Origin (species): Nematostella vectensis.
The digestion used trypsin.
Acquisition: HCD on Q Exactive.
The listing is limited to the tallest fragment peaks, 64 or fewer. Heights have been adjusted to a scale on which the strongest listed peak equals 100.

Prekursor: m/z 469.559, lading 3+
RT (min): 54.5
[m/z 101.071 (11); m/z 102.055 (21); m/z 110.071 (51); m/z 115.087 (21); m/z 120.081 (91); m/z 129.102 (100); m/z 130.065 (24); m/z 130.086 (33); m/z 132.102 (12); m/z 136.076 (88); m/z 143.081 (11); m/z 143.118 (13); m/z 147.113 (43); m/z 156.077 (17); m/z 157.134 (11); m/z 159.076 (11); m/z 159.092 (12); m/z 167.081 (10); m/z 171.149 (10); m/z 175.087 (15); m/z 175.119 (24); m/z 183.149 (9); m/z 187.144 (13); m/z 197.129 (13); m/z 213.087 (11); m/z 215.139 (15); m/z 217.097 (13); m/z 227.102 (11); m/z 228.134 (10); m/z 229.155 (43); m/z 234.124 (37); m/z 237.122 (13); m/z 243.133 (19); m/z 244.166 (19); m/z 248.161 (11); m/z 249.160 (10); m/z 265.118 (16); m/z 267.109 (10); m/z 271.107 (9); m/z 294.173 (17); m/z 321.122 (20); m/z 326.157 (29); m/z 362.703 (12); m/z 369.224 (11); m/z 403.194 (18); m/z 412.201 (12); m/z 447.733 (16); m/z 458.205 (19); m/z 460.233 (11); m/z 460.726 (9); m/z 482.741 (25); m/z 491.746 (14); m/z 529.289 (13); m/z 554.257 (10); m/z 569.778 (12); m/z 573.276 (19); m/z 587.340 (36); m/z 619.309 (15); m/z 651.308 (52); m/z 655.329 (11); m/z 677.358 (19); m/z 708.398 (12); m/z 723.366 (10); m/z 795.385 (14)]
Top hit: NFYEEHPEITK
P(correct): 0.99
Modified residues: none; Molecular formula: C64H91N15O21; Bonds covered: 6 of 10; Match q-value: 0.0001; Protein match: ATP-dependent RNA helicase DDX42 (NEMVEDRAFT_v1g97621, A7RY08); Location: 69-79; Measured neutral mass: 1405.655 Da; Order taken from the database: N1-F2, P7-I9
Fragment annotation: {"102.06": "Imm-E", "110.07": "Imm-H", "120.08": "Imm-F", "129.10": "y1-H2O", "130.09": "y1-NH3", "136.08": "Imm-Y", "147.11": "y1", "234.12": "a2", "248.16": "y2", "294.17": "y5^2", "362.70": "y6^2", "482.74": "y8-H2O^2", "491.75": "y8^2", "573.28": "y9^2", "587.34": "y5"}